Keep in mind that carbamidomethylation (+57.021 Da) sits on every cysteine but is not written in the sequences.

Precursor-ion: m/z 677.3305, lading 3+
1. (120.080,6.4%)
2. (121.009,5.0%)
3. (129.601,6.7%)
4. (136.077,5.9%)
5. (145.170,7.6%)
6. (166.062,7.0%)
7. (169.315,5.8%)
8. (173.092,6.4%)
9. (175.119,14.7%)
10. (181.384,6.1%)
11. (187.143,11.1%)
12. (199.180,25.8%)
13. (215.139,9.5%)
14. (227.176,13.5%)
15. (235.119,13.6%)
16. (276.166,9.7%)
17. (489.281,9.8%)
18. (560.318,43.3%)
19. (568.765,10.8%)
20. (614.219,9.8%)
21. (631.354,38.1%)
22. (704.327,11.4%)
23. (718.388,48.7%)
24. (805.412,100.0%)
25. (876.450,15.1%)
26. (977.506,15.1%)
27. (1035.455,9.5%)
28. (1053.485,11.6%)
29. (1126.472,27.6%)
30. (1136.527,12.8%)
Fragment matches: y1 +R (175.119), y4 +NSL (489.281), y5 +A (560.318), y6 +A (631.354), y7 +S (718.388), y8 +S (805.412), y9 +A (876.450), y10 +T (977.506), b2 +LT (215.139), b9 (1053.485), b9-H2O (1035.455), b10-H2O (1136.527), b10-H2O 2+ (568.765), a2 (187.143), internal TA (173.092)
ID: LTIEHDNTETASSAANSLR
Match probability: 0.99
Next best: none close
Mods: none | Theoretical neutral mass: 2028.9712 Da | Precursor error: -0.8 ppm | Protein match: Disks large 1 tumor suppressor protein isoform X1 (LOC113497791, A0A7E5VYW9) | Residues: 388-406 | Protein's organism: Trichoplusia ni | Neutral mass: 2028.970 Da

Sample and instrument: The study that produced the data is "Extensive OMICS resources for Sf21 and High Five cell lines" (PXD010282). The study covers Spodoptera frugiperda and Trichoplusia ni. Recorded for this sample: strain: High Five; material: cells; extract: tryptic peptides, high pH reversed-phase prefractionated; method: MaxQuant Andromeda peak list, HCD FTMS. Protein cleavage by trypsin. Charge deconvolution was applied to those fragments whose charge was readable.